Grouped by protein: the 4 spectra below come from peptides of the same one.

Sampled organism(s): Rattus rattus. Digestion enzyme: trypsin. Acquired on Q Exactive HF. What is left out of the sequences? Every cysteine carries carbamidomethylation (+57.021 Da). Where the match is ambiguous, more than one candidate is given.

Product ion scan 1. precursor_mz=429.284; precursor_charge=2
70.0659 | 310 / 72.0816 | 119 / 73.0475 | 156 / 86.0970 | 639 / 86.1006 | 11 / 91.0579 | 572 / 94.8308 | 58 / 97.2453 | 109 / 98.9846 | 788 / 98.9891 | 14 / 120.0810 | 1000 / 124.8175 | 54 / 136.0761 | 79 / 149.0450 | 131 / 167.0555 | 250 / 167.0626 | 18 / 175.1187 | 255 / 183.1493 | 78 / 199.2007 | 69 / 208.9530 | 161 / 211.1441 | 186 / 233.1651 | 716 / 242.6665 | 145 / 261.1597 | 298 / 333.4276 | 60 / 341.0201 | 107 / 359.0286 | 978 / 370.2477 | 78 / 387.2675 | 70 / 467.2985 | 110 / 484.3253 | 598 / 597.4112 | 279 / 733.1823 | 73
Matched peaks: 70.0659 immonium P; 72.0816 immonium V; 86.0970 immonium L/I; 120.0810 immonium F; 175.1187 y1; 183.1493 internal-LP-CO; 211.1441 internal-LP; 233.1651 a2; 242.6665 y4++; 261.1597 b2; 370.2477 y3-NH3; 387.2675 y3; 467.2985 y4-NH3; 484.3253 y4; 597.4112 y5
Best hit: FLLPLVR
ID confidence: 95%
Other candidates: nothing close

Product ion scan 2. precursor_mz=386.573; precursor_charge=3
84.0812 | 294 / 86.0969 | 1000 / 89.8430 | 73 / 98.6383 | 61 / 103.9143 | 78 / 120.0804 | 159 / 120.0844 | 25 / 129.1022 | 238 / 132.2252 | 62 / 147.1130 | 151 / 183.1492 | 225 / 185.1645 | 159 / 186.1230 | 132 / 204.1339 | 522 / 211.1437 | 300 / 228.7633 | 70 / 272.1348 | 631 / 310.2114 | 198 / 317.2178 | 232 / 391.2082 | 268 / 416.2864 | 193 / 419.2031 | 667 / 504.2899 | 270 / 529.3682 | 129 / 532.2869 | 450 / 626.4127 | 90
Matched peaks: 84.0812 immonium K-NH3; 86.0969 immonium L/I; 120.0804 immonium F; 129.1022 y1-H2O; 147.1130 y1; 183.1492 internal-LP-CO; 186.1230 y2-H2O; 204.1339 y2; 211.1437 internal-LP; 272.1348 b2; 310.2114 internal-PLV; 317.2178 y3; 391.2082 a3; 416.2864 y4; 419.2031 b3; 504.2899 a4; 529.3682 y5; 532.2869 b4
Best hit: RDFLPLVLGK
ID confidence: 99%
Other candidates: nothing close

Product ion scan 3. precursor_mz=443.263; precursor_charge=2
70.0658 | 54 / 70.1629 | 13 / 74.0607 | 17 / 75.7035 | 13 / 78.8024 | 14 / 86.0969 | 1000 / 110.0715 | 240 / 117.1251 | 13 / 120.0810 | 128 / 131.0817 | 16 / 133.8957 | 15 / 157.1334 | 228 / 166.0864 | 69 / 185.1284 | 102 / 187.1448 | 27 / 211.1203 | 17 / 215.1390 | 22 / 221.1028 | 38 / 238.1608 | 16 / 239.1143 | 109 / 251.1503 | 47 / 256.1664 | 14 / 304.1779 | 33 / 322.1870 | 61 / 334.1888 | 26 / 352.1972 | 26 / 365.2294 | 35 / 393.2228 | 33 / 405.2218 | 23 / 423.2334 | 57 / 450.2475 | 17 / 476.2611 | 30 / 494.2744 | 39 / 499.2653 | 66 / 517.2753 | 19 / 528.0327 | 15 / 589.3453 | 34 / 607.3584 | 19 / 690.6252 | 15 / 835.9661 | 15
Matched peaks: 74.0607 immonium T; 86.0969 immonium L/I; 110.0715 immonium H; 120.0810 immonium F; 157.1334 a2; 166.0864 y1; 185.1284 b2; 187.1448 internal-TL-CO; 211.1203 internal-HT-CO; 215.1390 internal-TL; 221.1028 internal-HT-H2O; 239.1143 internal-HT; 251.1503 internal-LH; 256.1664 b3; 304.1779 b6++; 322.1870 internal-ALH; 334.1888 internal-LHT-H2O; 352.1972 internal-LHT; 393.2228 internal-AALH; 423.2334 internal-ALHT; 499.2653 y4-H2O; 517.2753 y4; 589.3453 b6-H2O; 607.3584 b6
Best hit: LAALHTLF
ID confidence: 95%
Other candidates: nothing close

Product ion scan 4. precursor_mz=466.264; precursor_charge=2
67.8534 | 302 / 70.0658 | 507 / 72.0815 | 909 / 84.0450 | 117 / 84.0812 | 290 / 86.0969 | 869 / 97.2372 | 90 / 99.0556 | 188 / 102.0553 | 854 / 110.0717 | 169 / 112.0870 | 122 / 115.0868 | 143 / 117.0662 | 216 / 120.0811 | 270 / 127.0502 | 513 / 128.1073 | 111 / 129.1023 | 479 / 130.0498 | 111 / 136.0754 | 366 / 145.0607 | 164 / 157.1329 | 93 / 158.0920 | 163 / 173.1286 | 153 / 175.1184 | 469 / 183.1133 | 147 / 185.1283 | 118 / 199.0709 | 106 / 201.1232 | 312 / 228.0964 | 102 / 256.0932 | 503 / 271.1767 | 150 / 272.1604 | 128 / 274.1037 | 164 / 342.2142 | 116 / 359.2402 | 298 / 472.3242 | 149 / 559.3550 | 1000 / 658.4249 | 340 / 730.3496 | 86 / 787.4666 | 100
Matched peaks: 72.0815 immonium V; 84.0450 immonium E-H2O; 86.0969 immonium L/I; 102.0553 immonium E; 112.0870 immonium R-NH3; 117.0662 a2; 127.0502 b2-H2O; 145.0607 b2; 157.1329 internal-LA-CO; 158.0920 y1-NH3; 173.1286 internal-SL-CO; 175.1184 y1; 183.1133 internal-SL-H2O; 185.1283 internal-LA; 201.1232 internal-SL; 256.0932 b3-H2O; 271.1767 y2-NH3; 272.1604 internal-SLA; 274.1037 b3; 342.2142 y3-NH3; 359.2402 y3; 472.3242 y4; 559.3550 y5; 658.4249 y6; 787.4666 y7
Best hit: GSEVSLALR
ID confidence: 99%
Other candidates: nothing close

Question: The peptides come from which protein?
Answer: Eosinophil peroxidase (Epx, D3ZSY4, Rattus norvegicus).

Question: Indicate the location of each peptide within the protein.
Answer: FLLPLVR (195-201), GSEVSLALR (317-325), LAALHTLF (385-392), RDFLPLVLGK (433-442).

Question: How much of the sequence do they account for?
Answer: The sequence coverage is 34 of 716 residues, equal to 5%.